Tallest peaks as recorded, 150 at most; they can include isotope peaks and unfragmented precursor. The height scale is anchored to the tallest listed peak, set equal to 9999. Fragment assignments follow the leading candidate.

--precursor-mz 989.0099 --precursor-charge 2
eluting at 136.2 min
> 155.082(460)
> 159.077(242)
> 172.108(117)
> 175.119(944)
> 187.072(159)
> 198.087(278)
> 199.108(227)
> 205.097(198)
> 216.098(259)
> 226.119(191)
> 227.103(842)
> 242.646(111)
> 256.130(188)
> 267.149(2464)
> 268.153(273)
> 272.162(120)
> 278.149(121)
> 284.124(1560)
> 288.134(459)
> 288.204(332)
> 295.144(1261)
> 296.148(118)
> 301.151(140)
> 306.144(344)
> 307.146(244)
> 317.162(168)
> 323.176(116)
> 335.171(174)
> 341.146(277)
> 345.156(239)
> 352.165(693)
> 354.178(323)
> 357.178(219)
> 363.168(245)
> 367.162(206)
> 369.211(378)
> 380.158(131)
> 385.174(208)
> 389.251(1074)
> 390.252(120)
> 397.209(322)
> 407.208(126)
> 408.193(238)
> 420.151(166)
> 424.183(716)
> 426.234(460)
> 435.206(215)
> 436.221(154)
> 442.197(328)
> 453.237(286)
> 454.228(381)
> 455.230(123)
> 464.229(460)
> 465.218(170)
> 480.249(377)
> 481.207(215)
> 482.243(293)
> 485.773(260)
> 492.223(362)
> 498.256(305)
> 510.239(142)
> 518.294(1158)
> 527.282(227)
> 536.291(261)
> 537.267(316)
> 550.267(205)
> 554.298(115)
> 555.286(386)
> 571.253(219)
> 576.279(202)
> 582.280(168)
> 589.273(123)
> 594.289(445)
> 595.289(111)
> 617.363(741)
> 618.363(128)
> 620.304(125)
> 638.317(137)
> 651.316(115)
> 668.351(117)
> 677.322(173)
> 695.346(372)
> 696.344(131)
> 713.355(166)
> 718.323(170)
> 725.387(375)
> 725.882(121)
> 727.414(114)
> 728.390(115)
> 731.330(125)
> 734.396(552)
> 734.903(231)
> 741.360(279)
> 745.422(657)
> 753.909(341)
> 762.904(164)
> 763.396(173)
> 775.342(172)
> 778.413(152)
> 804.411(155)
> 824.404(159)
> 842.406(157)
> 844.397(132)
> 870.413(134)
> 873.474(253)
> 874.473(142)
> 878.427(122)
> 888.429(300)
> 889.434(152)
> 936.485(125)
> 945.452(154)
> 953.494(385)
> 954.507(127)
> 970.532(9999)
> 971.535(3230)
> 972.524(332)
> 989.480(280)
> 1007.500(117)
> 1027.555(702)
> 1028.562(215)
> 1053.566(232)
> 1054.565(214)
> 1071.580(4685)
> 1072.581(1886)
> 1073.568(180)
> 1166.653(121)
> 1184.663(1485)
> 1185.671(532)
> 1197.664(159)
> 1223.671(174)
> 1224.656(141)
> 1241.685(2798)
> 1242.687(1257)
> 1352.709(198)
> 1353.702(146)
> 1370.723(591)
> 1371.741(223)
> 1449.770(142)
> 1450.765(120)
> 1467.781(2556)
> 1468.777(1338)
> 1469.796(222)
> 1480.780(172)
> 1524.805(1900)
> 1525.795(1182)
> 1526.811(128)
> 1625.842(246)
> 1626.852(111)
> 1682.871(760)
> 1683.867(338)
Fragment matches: [(155.082, "int GP"), (159.077, "int GT"), (175.119, "y1+"), (187.072, "int EG"), (198.087, "int GTG-H2O"), (199.108, "int TP"), (205.097, "int FG"), (216.098, "int GTG"), (226.119, "int PQ"), (227.103, "int PE"), (256.130, "int TGP"), (267.149, "a2+"), (268.153, "a2+ isotope"), (272.162, "int GLT"), (284.124, "int GPE"), (288.134, "int FGT-H2O"), (288.204, "y2+"), (295.144, "b2+"), (296.148, "b2+ isotope"), (306.144, "int FGT"), (341.146, "int GPEG"), (352.165, "b3+"), (354.178, "int PQQ"), (357.178, "int QVE"), (363.168, "int FGTG"), (369.211, "int GLTP"), (385.174, "int TGPE"), (389.251, "y3+"), (390.252, "y3+ isotope"), (397.209, "int PEGL"), (435.206, "b4-H2O+"), (482.243, "a5+"), (492.223, "b5-H2O+"), (498.256, "int PEGLT"), (510.239, "b5+"), (518.294, "y4+"), (536.291, "y9++"), (589.273, "b6-H2O+"), (617.363, "y5+"), (618.363, "y5+ isotope"), (718.323, "b7-H2O+"), (725.387, "y13-H2O++"), (725.882, "y13-H2O++ isotope"), (727.414, "y6-H2O+"), (728.390, "y6-NH3+"), (734.396, "y13++"), (734.903, "y13++ isotope"), (745.422, "y6+"), (762.904, "y14++"), (775.342, "b8-H2O+"), (873.474, "y7+"), (874.473, "y7+ isotope"), (888.429, "b9-H2O+"), (889.434, "b9-H2O+ isotope"), (970.532, "y8+"), (971.535, "y8+ isotope"), (1053.566, "y9-H2O+"), (1054.565, "y9-H2O+ isotope"), (1071.580, "y9+"), (1072.581, "y9+ isotope"), (1166.653, "y10-H2O+"), (1184.663, "y10+"), (1185.671, "y10+ isotope"), (1223.671, "y11-H2O+"), (1224.656, "y11-NH3+"), (1241.685, "y11+"), (1242.687, "y11+ isotope"), (1352.709, "y12-H2O+"), (1353.702, "y12-H2O+ isotope"), (1370.723, "y12+"), (1449.770, "y13-H2O+"), (1450.765, "y13-H2O+ isotope"), (1467.781, "y13+"), (1468.777, "y13+ isotope"), (1524.805, "y14+"), (1525.795, "y14+ isotope"), (1526.811, "y14+ 2nd isotope"), (1625.842, "y15+"), (1626.852, "y15+ isotope"), (1682.871, "y16+"), (1683.867, "y16+ isotope")]
Candidates, best first:
* FFGTGPEGLTPQQVETLR	confident
PTMs: none
Calculated mass: 1976.0003 Da
Intensity explained: 79%
Cleavages seen: 16 of 17
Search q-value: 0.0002
Taxon: Caenorhabditis elegans
Neutral mass: 1976.005 Da
Order taken from the database: none

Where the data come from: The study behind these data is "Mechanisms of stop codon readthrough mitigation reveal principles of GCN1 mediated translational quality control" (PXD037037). Species in the dataset: Caenorhabditis elegans and Homo sapiens. Proteolysis was carried out with trypsin. Tandem mass spectra were obtained on Q Exactive HF by means of HCD fragmentation.